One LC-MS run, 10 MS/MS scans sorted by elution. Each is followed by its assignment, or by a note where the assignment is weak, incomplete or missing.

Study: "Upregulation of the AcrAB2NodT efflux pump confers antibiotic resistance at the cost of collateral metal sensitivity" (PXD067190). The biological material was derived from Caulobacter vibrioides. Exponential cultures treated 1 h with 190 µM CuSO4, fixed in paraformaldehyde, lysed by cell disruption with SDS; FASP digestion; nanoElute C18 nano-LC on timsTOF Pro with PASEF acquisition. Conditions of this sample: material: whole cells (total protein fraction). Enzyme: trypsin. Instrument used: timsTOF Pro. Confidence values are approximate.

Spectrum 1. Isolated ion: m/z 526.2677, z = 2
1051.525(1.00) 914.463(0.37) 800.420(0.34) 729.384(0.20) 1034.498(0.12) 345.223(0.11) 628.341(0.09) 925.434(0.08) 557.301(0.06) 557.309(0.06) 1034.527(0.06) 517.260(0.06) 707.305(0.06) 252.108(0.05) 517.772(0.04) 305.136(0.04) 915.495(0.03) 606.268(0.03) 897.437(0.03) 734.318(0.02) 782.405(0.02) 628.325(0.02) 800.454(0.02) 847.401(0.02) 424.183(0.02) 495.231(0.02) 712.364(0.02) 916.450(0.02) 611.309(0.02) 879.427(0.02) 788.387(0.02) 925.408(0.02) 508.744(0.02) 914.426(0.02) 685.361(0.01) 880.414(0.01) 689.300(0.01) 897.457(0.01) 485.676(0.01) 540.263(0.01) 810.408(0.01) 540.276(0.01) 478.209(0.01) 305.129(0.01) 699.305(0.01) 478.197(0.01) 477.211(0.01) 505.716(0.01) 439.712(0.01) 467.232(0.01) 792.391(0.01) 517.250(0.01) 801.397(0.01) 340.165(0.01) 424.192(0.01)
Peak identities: none made
Hits: none found

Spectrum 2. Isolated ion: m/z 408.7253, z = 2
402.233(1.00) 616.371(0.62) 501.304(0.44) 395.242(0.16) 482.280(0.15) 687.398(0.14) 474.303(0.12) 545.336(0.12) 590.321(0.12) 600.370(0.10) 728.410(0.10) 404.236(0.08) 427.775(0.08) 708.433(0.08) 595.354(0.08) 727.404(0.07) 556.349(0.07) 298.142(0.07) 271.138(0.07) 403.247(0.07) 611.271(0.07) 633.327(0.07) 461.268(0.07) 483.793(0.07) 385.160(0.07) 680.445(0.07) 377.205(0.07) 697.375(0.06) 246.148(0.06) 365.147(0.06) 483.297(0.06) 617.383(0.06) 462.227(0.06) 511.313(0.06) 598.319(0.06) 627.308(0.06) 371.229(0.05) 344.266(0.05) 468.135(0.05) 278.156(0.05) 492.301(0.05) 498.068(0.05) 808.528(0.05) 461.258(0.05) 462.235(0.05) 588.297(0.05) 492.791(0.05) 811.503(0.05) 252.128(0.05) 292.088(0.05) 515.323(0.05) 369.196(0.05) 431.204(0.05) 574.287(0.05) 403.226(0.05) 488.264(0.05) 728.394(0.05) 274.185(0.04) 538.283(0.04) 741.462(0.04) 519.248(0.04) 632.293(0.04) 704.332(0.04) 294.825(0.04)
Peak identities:
  402.233 y4
  501.304 y5
  600.370 y6
  687.398 y7
  483.297 y5-18
  298.142 b3-18
Hits:
- ESVVPASK (favoured)

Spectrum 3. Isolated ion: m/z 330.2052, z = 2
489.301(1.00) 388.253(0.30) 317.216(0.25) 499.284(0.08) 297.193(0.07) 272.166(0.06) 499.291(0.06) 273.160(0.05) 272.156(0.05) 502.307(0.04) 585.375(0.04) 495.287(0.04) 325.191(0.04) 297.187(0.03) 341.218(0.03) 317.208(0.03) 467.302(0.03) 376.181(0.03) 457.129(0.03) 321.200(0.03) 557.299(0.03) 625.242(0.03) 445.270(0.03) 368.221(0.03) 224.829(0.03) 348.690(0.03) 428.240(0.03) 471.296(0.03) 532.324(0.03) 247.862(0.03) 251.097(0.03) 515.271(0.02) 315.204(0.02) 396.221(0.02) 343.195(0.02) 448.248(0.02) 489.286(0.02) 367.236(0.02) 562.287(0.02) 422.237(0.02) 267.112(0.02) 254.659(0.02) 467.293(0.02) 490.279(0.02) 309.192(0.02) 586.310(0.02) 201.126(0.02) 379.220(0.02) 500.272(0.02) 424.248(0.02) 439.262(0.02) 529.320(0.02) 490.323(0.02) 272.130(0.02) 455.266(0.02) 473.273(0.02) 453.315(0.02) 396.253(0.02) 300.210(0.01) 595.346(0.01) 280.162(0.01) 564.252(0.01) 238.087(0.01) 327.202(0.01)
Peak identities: none made
Hits: no confident match

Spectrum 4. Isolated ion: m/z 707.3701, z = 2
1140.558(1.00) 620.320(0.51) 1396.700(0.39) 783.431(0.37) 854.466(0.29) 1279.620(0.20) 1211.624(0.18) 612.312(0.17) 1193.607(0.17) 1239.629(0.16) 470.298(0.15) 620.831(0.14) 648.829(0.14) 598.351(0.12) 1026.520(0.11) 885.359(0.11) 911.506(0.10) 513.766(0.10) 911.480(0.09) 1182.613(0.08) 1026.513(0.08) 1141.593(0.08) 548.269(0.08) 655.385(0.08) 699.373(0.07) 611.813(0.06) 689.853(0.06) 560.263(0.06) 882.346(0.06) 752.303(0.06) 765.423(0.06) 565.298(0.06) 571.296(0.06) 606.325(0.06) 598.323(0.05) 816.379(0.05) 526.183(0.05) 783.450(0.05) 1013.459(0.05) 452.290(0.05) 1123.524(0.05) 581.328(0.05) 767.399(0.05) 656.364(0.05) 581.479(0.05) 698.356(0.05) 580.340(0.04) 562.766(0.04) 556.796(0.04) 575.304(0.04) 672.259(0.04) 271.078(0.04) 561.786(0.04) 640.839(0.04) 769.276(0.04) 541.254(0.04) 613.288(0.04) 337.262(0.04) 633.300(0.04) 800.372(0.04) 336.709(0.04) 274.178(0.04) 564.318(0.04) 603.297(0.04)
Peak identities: none made
Hits: no peptide assigned

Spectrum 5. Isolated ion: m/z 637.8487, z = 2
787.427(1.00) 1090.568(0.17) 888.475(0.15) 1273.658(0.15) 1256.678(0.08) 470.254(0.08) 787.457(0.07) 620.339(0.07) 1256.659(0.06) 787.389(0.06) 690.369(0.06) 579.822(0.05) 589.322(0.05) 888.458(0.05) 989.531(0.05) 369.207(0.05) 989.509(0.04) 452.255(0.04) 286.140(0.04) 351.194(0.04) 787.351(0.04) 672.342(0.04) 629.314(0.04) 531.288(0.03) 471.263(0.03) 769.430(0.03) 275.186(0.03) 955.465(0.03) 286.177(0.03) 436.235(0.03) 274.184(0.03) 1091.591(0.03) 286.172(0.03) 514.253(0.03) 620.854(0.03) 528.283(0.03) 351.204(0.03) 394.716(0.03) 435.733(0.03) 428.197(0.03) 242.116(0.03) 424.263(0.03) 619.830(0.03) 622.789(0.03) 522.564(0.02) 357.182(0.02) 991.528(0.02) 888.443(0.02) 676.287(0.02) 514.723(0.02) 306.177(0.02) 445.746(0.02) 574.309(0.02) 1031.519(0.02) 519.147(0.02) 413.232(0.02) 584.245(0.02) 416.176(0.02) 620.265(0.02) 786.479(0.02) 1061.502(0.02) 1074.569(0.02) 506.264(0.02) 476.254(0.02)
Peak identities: none made
Hits: none found

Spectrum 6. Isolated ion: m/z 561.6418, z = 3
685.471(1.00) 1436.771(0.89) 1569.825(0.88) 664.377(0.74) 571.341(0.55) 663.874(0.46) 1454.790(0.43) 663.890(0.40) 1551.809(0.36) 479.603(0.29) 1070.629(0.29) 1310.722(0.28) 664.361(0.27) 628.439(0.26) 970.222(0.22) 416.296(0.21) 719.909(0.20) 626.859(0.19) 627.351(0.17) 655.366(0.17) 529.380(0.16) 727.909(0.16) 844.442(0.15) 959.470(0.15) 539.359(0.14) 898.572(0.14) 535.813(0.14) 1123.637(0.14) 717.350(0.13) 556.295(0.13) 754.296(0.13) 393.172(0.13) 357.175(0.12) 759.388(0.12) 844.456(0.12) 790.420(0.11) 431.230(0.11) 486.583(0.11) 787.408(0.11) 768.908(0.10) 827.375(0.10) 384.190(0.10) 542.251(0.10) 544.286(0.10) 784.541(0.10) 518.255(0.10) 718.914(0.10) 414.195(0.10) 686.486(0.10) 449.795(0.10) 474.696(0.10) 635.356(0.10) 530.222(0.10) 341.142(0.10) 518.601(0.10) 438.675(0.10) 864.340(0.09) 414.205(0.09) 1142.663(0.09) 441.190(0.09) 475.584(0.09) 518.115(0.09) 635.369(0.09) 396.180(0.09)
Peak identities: none made
Hits: not identified

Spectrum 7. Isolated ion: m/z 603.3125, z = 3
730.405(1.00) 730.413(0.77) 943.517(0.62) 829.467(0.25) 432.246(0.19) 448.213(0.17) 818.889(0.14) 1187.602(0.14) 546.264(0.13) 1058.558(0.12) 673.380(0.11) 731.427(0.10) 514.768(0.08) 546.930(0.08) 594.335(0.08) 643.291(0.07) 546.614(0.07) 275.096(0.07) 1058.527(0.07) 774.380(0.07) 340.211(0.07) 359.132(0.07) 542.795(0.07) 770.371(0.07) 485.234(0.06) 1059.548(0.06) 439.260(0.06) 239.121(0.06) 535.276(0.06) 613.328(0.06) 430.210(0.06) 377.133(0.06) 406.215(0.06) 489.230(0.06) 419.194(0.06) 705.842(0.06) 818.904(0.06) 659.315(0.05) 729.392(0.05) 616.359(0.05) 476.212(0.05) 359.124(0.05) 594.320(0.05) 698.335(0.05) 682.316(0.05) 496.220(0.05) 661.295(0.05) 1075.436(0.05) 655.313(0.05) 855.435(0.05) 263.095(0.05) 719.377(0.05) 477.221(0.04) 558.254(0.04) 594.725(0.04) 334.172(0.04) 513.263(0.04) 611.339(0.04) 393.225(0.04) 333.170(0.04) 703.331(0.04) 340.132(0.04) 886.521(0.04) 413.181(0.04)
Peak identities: none made
Hits: none found

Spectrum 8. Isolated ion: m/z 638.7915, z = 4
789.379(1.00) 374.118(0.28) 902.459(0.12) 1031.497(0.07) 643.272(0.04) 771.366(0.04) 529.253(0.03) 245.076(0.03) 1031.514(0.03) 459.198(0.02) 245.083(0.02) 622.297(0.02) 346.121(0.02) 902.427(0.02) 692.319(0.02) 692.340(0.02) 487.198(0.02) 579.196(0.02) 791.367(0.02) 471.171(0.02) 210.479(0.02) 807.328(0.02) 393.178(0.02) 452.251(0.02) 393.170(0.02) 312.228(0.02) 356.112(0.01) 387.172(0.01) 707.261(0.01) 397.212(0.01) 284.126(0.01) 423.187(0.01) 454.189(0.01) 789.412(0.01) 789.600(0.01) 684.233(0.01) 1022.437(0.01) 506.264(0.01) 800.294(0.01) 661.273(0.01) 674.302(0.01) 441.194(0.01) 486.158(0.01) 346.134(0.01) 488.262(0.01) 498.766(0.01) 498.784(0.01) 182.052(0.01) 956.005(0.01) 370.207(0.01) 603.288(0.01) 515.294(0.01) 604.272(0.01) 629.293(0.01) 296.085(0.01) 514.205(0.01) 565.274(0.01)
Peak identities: none made
Hits: no peptide assigned
Several fragments fit a peptide of similar m/z: DEEIPADLMDK (2+), giving b2 245.076, b3 374.118, y3 393.178, y4 506.264, y7 789.379, y8 902.459, y9 1031.514

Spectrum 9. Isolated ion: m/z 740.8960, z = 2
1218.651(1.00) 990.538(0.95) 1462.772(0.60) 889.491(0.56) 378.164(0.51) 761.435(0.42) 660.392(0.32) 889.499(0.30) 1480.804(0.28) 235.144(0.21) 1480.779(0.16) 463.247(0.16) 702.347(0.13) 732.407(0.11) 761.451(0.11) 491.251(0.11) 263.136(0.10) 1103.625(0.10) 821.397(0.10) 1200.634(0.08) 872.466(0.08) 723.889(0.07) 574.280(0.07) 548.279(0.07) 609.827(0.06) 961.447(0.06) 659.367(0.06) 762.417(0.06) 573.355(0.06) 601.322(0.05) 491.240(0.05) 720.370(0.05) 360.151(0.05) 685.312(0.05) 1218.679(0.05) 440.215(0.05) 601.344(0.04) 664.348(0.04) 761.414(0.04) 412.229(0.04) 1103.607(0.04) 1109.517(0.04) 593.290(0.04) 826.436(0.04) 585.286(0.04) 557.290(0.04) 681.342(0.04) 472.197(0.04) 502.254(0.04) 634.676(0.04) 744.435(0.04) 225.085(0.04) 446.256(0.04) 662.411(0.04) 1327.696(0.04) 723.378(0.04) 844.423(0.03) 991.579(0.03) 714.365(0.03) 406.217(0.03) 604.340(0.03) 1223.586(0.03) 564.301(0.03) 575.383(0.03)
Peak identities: none made
Hits: no reliable match

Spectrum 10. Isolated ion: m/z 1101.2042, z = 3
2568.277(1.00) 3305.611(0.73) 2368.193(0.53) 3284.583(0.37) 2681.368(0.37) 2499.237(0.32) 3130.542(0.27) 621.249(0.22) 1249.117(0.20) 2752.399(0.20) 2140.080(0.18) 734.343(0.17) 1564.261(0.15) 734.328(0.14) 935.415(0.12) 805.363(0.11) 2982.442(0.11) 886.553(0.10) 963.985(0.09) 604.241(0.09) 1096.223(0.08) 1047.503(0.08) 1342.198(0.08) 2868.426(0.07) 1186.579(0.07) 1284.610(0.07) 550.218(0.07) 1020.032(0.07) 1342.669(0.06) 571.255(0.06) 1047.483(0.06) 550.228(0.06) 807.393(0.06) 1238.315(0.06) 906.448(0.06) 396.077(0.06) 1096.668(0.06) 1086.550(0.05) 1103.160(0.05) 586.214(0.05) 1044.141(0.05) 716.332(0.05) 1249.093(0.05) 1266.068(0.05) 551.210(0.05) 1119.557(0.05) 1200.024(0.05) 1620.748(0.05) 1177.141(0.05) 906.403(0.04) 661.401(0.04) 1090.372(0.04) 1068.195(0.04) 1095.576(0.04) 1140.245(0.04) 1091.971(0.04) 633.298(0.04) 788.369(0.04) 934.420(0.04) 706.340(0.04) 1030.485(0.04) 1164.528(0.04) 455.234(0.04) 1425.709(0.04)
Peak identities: none made
Hits: no confident match